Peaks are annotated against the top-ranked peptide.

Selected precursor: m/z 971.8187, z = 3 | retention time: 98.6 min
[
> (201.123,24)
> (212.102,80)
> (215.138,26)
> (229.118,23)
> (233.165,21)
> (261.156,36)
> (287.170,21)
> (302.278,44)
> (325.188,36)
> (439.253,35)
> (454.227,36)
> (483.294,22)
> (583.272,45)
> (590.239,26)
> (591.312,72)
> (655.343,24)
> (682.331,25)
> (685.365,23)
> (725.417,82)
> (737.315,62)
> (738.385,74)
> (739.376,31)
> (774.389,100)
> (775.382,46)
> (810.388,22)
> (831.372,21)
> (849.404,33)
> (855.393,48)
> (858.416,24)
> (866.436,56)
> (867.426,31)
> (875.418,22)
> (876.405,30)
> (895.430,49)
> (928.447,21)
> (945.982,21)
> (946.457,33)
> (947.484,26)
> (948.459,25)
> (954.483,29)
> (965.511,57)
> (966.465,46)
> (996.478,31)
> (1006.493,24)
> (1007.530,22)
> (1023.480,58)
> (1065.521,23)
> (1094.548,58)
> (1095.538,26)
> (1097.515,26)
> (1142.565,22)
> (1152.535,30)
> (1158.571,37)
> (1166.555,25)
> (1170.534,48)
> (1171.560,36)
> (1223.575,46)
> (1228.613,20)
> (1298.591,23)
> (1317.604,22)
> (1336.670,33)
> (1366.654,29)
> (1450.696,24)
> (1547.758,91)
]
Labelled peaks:
261.156 → y2 +NK
591.312 → y6
738.385 → y7 +F
866.436 → y8 +Q
965.511 → y9 +V
1094.548 → y10 +E
1223.575 → y11 +E
1336.670 → y12 +L
1450.696 → y13 +N
1547.758 → y14 +P
774.389 → y14²⁺
945.982 → y17²⁺ +FPV
287.170 → b3 +TGK
483.294 → b5 +PV
725.417 → b7 +EI
876.405 → b8 +C[+47.9847]
1023.480 → b9 +F
1170.534 → b10 +F
1366.654 → b12 +PV
849.404 → y8-NH3
947.484 → y9-H2O
1142.565 → y20-H2O²⁺
858.416 → b8-H2O
1152.535 → b10-H2O
966.465 → b17-NH3²⁺
201.123 → int(VE-CO)
212.102 → int(PN)
229.118 → int(VE)
325.188 → int(PNL)
439.253 → int(PVEI)
454.227 → int(PNLE)
583.272 → int(PNLEE)
737.315 → int(PVEIC[+47.9847]F)
Possible sequences:
#1 TGKPVEIC[+47.9847]FFPVPNLEEVQFGTATNK | very likely, 90%
Formula: C131H201N31O42S | Theoretical neutral mass: 2912.4266 Da | Precursor error: +2.6 ppm | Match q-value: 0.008 | Protein match: Immunophilin (Esi_0355_0021, D7FZ58) | Protein positions: 84-109 | Residues whose order the peaks leave open: T1-K3, P4-V5, E6-I7, P11-V12, G21-T24, N25-K26

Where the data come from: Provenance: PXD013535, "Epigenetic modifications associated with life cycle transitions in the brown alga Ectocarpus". Sample from Ectocarpus siliculosus. Sample details: strain: Ec32; material: histones from isolated nuclei; extract: acid-extracted histones, SDS-PAGE gel band, protease digest. Proteins were proteolysed with trypsin. Fragment spectra were generated by HCD and measured on Q Exactive HF-X.